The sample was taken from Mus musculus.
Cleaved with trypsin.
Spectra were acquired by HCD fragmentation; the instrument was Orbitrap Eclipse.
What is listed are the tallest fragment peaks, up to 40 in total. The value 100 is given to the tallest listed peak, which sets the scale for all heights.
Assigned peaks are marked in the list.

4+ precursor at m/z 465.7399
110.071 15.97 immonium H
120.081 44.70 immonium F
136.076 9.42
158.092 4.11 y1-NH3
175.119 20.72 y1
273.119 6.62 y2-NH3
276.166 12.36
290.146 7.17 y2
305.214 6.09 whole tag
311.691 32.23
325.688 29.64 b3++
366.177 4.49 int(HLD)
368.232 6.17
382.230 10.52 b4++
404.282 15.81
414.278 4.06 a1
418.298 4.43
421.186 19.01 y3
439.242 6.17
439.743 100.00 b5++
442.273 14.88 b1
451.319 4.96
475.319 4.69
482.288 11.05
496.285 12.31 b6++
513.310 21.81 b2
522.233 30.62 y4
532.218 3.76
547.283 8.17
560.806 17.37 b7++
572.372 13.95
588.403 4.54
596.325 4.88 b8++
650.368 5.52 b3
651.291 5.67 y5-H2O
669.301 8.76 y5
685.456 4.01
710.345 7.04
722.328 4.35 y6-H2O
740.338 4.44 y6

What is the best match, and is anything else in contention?
(+304.21)-HAHLDIEAFTMDR
Reliability: very high, 99%

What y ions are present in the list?
y1, y2, y3, y4, y5 and y6.

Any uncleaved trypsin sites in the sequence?
It has none.

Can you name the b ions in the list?
b1, b2, b3, b4, b5, b6, b7 and b8.

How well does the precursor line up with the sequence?
The m/z should be 465.7403 in theory, so the error is -0.8 ppm.